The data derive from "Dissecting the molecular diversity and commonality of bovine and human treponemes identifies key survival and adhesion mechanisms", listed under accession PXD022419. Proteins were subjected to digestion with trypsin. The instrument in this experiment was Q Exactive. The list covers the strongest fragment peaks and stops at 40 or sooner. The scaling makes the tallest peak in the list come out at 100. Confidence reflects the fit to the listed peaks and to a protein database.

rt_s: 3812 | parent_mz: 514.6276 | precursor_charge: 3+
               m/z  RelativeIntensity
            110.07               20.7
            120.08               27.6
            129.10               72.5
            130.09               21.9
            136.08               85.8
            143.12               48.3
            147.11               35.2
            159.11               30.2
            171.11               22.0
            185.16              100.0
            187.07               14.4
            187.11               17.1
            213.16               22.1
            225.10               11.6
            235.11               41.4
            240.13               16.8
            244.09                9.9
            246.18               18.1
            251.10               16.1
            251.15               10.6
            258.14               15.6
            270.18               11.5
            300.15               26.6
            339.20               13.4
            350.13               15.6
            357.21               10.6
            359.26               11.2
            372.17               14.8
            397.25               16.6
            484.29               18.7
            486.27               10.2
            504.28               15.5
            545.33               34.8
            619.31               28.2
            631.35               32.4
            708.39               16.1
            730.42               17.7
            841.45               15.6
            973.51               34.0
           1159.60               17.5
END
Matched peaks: 147.11 is y1 +K, 397.25 is y3 +HI, 484.29 is y4 +S, 631.35 is y5 +F, 730.42 is y6 +V, 973.51 is y8 +DQ, 1159.60 is y10 +SV, 213.16 is b2 +LV, 270.18 is b3 +G, 129.10 is y1-H2O, 130.09 is y1-NH3, 841.45 is y7-NH3, 185.16 is a2, 240.13 is int(GLS-H2O), 258.14 is int(GLS), 357.21 is int(VGLS), 372.17 is int(FSH), 110.07 is imm. H, 120.08 is imm. F
Matches:
#1 LVGLSVDQVFSHIK | near certain
PTMs: none
Molecular formula: C71H116N18O20
Monoisotopic mass: 1540.8613 Da
Error: -0.2 ppm
Protein match: Peroxiredoxin (HMPREF9195_00992, A0AA87NME5)
Protein positions: 71-84
Precursor neutral mass: 1540.861 Da
Order not shown by the fragments: L1-V2, S5-V6, D7-Q8, H12-I13
Apparently also in the isolation window: DFKLDVDYGELVK, charge 3, m/z 514.27; its peaks: 246.18 is y2, 359.26 is y3, 504.28 is b4, 545.33 is y5, 619.31 is b5, 708.39 is y6